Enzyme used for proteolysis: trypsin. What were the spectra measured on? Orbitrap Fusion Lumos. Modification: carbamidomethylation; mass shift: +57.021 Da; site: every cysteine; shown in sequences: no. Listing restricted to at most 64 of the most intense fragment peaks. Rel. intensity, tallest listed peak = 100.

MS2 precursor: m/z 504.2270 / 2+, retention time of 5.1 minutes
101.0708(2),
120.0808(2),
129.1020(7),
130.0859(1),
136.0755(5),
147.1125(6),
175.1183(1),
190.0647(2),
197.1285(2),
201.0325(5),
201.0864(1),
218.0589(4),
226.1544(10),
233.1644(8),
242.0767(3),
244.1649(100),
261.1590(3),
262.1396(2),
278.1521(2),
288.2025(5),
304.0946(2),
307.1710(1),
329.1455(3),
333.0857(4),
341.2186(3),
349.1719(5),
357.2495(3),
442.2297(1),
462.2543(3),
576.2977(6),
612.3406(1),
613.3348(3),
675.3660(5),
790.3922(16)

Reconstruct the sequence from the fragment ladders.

The precursor at m/z 504.2270 with charge 2+ has a neutral mass of 1006.439 Da.

y ladder (C-terminus first), start = water + proton (19.018):
y1 147.1125: +128.0947 = K
y2 262.1396: +115.0271 = D
y3 349.1719: +87.0323 = S
y4 462.2543: +113.0824 = L/I
y5 576.2977: +114.0434 = N
y6 675.3660: +99.0683 = V
y7 790.3922: +115.0262 = D
The last y ion falls 217.05 short of MH+, which corresponds to tentatively C(+57.02) + G, order unknown

b series, reading in from the N-terminus, initial value a proton (1.007):
b2 218.0589: +217.0516 = tentatively C(+57.02) + G, order unknown
b3 333.0857: +115.0268 = D

The steps fix {217.0516}DVNLSDK, where a mass stands for residues that they leave open. L stands for leucine or isoleucine, which have the same mass.

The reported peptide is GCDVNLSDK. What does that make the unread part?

The gap of 217.0516 is GC[+57.0215], calculated 217.052.
The peptide's calculated mass is 1006.439 Da.

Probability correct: 99%
Assigned peaks: 790.3922: y7, 129.1020: y1-H2O, 576.2977: y5, 147.1125: y1, 675.3660: y6, 349.1719: y3, 333.0857: b3, 218.0589: b2, 462.2543: y4, 329.1455: internal DVN, 262.1396: y2, 190.0647: a2, 130.0859: y1-NH3, 442.2297: internal DVNL